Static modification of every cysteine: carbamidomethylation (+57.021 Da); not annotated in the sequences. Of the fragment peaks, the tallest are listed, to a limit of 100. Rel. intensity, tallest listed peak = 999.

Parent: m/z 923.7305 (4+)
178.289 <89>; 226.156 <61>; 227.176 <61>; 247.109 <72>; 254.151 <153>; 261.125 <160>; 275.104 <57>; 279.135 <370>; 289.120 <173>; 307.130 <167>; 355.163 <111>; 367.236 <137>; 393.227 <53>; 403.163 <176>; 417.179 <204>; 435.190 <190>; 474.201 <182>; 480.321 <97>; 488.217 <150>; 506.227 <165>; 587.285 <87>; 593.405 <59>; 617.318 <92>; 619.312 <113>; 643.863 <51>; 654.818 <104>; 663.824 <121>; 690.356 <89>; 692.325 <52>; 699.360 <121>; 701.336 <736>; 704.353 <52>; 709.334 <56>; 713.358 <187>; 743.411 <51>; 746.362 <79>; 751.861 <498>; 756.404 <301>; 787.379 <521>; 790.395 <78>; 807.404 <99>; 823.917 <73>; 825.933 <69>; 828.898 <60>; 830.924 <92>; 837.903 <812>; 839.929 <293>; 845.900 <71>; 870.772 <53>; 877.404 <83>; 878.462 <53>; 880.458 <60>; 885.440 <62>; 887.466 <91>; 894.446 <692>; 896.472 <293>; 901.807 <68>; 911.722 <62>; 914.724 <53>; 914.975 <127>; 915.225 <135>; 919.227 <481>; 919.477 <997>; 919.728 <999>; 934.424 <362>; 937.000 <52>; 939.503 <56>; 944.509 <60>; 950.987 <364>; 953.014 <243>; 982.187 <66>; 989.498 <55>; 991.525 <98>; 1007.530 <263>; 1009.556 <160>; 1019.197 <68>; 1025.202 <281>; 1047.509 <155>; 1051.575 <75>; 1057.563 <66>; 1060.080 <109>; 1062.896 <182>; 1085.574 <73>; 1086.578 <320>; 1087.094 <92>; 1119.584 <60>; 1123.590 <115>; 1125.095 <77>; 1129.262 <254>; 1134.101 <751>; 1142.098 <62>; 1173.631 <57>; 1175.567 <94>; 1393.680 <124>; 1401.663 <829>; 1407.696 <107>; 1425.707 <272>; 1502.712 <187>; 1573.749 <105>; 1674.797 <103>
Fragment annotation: 393.227 is y3; 617.318 is y5; 746.362 is y6; 877.404 is y7; 934.424 is y8; 1047.509 is y9; 1175.567 is y10; 1401.663 is y12; 701.336 is y12²⁺; 1502.712 is y13; 751.861 is y13²⁺; 1573.749 is y14; 787.379 is y14²⁺; 1674.797 is y15; 837.903 is y15²⁺; 894.446 is y16²⁺; 950.987 is y17²⁺; 1007.530 is y18²⁺; 1085.574 is y20²⁺; 1134.101 is y21²⁺; 756.404 is y21³⁺; 901.807 is y25³⁺; 939.503 is y26³⁺; 982.187 is y27³⁺; 1025.202 is y28³⁺; 1062.896 is y29³⁺; 1086.578 is y30³⁺; 1129.262 is y31³⁺; 307.130 is b2; 435.190 is b3; 506.227 is b4; 619.312 is b5; 989.498 is b8; 663.824 is b11²⁺; 1425.707 is b12; 713.358 is b12²⁺; 790.395 is b14²⁺; 839.929 is b15²⁺; 896.472 is b16²⁺; 953.014 is b17²⁺; 1009.556 is b18²⁺; 1060.080 is b19²⁺; 692.325 is y12-H2O²⁺; 828.898 is y15-H2O²⁺; 885.440 is y16-H2O²⁺; 1125.095 is y21-H2O²⁺; 289.120 is b2-H2O; 417.179 is b3-H2O; 488.217 is b4-H2O; 654.818 is b11-H2O²⁺; 1407.696 is b12-H2O; 704.353 is b12-H2O²⁺; 830.924 is b15-H2O²⁺; 887.466 is b16-H2O²⁺; 944.509 is b17-NH3²⁺; 1051.575 is b19-NH3²⁺; 1087.094 is b20-NH3²⁺; 279.135 is a2; 919.227 is precursor-H2O⁴⁺; 919.477 is precursor-NH3⁴⁺; 227.176 is internal-LL; 254.151 is internal-VPG; 355.163 is internal-PEQ; 367.236 is internal-PGVL; 480.321 is internal-PGVLL; 593.405 is internal-PGVLLL; 919.728 is precursor-NH3⁴⁺ iso1
Top hit: E(me)YQAIEQLAEHVPGVLLLTATPEQLGMESHFAR
Match confidence: very likely
Modified residues: methylation on E1; Elemental formula: C165H259N43O51S; Calculated mass: 3690.8716 Da; Matched intensity: 85%; Cleavages seen: 25 of 32; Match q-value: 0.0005; Species: Escherichia coli; Precursor neutral mass: 3690.893 Da

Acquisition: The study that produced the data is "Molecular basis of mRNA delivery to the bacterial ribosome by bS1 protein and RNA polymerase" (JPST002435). The sample originates from Escherichia coli. Sample details: fraction: peptide SEC fraction 5. The peptides result from digestion with trypsin. Instrument: Orbitrap Fusion Lumos; fragmentation: HCD.